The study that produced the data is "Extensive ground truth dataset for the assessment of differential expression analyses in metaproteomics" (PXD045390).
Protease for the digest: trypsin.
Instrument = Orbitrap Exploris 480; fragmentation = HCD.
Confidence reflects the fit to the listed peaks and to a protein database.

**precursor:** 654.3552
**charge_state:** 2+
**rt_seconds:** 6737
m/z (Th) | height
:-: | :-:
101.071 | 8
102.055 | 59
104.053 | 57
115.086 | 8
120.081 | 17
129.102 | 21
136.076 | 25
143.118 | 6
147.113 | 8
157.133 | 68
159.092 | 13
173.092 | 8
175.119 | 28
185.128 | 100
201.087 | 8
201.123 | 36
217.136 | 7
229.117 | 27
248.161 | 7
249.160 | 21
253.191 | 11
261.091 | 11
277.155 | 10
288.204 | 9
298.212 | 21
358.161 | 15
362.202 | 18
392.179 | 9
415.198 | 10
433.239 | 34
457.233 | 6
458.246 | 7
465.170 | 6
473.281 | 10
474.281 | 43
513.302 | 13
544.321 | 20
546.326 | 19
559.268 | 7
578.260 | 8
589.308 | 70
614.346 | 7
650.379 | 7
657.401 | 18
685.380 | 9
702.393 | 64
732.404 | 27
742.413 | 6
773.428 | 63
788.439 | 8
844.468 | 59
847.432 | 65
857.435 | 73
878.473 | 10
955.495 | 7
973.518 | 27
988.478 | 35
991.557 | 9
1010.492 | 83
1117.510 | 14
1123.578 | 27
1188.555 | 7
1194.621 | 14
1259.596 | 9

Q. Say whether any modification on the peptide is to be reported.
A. Negative.

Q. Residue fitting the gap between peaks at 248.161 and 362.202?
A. A residue mass of 114.043, that of asparagine (N), matches the observed gap of 114.041.

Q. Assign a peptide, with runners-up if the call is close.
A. LAIYDWIANTK, probability 0.99

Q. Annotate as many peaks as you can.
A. 129.10 -> y1-H2O, 136.08 -> Imm-Y, 147.11 -> y1, 157.13 -> a2, 159.09 -> Imm-W, 185.13 -> b2, 248.16 -> y2, 298.21 -> b3, 362.20 -> y3, 392.18 -> internal IYD, 415.20 -> internal DWI, 433.24 -> y4, 546.33 -> y5, 578.26 -> internal IYDW, 732.40 -> y6, 847.43 -> y7, 1010.49 -> y8, 1123.58 -> y9, 1194.62 -> y10
Likely co-fragmented peptide: KALAETAGDMEAAIDWLR [z=3] - 175.12 -> y1, 288.20 -> y2, 474.28 -> y3, 513.30 -> b5, 589.31 -> y4, 702.39 -> y5, 742.41 -> b8, 773.43 -> y6, 844.47 -> y7, 857.44 -> b9, 988.48 -> b10, 1188.56 -> b12, 1259.60 -> b13